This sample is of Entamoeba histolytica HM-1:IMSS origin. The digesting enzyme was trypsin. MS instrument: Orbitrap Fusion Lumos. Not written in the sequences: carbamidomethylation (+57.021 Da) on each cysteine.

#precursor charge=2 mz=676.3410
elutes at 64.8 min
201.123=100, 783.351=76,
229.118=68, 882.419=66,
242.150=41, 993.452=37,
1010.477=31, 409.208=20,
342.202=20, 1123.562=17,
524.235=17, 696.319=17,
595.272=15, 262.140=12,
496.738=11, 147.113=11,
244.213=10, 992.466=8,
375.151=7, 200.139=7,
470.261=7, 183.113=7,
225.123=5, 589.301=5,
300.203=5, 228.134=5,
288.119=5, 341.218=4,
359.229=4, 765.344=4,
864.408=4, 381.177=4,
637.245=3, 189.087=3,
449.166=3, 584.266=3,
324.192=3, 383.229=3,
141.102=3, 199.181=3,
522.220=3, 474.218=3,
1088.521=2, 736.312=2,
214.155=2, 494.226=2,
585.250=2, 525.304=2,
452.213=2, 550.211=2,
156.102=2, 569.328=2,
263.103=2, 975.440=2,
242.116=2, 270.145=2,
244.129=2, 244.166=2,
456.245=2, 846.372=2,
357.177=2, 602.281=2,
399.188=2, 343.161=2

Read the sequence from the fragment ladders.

A neutral mass of 1350.667 Da follows from the precursor at m/z 676.3410 with charge 2+.

The y ladder begins at 19.018 (water plus a proton) and is read from the C-terminus:
y1 147.113: +128.095 = K
y2 262.140: +115.027 = D
y3 409.208: +147.068 = F
y4 524.235: +115.027 = D
y5 595.272: +71.037 = A
y6 696.319: +101.047 = T
y7 783.351: +87.032 = S
y8 882.419: +99.068 = V
y9 1010.477: +128.058 = Q
y10 1123.562: +113.085 = L/I
Step from the last y ion to MH+: 228.11 = a gap that could be D + L/I, or E + V, or M + P

b series | from N-terminus | start H+ (1.007):
b2 229.118: +228.111 = a gap that could be D + L/I, or E + V, or M + P
b3 342.202: +113.084 = L/I
b4 470.261: +128.059 = Q
b5 569.328: +99.067 = V

Sequence with mass gaps: [228.111 Da]LQVSTADFDK. Leu and Ile weigh the same, so both are written L.

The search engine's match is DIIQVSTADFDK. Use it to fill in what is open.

DI weighs 228.111, for the gap of 228.111.
Its calculated mass is 1350.667 Da, and the precursor gives 1350.667.

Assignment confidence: 99%
Peaks accounted for: 147.113 -> y1, 189.087 -> int. ST, 200.139 -> int. QV-CO, 201.123 -> a2, 214.155 -> int. IQ-CO, 228.134 -> int. QV, 229.118 -> b2, 242.150 -> int. IQ, 244.129 -> y2-H2O, 262.140 -> y2, 263.103 -> int. DF, 288.119 -> int. TAD, 324.192 -> b3-H2O, 341.218 -> int. IQV, 342.202 -> b3, 375.151 -> int. STAD, 409.208 -> y3, 449.166 -> int. ADFD, 470.261 -> b4, 496.738 -> y9-H2O++, 524.235 -> y4, 569.328 -> b5, 595.272 -> y5, 696.319 -> y6, 765.344 -> y7-H2O, 783.351 -> y7, 864.408 -> y8-H2O, 882.419 -> y8, 992.466 -> y9-H2O, 993.452 -> y9-NH3, 1010.477 -> y9, 1123.562 -> y10